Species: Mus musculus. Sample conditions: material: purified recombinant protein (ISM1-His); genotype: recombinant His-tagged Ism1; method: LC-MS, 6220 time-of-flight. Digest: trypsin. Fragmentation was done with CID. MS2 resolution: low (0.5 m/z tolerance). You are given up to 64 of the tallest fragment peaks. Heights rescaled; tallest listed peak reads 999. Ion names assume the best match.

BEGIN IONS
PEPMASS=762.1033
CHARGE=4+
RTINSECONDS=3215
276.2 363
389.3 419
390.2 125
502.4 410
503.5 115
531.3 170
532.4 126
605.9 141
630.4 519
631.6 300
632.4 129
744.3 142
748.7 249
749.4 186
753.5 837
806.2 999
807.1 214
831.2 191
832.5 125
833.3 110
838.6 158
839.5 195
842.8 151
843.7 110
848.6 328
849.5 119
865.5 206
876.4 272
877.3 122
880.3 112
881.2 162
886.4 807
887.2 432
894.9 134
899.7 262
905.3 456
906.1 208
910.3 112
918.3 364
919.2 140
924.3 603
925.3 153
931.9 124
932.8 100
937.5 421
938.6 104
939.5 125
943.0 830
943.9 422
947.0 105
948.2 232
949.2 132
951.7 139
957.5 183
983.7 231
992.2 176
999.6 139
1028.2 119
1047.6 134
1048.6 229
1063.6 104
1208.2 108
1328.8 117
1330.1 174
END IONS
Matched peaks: {"y2": 276.2, "y3": 389.3, "y3 isotope": 390.2, "y4": 502.4, "y4 isotope": 503.5, "y10++": 605.9, "y5": 630.4, "b15++": 831.2, "y13-H2O++": 839.5, "y13++": 848.6, "b8": 865.5, "b16++": 918.3, "y24+++": 937.5, "y15++": 948.2, "y16++": 983.7, "b17++": 999.6, "b18++": 1028.2, "y9": 1047.6, "b21++": 1208.2, "b23++": 1328.8}
Match: SM[+15.9949]LSLESTTLAAQHC[+71.0371]C[+71.0371]YGDNMQLITR isolated at M+1 - low / SM[+15.9949]LSLESTTLAAQ[+0.9840]HC[+71.0371]C[+71.0371]YGDNMQLITR - very low / SM[+15.9949]LSLESTTLAAQHC[+71.0371]C[+71.0371]YGDN[+0.9840]MQLITR - very low
Precursor neutral mass: 3044.384 Da (M+1 peak)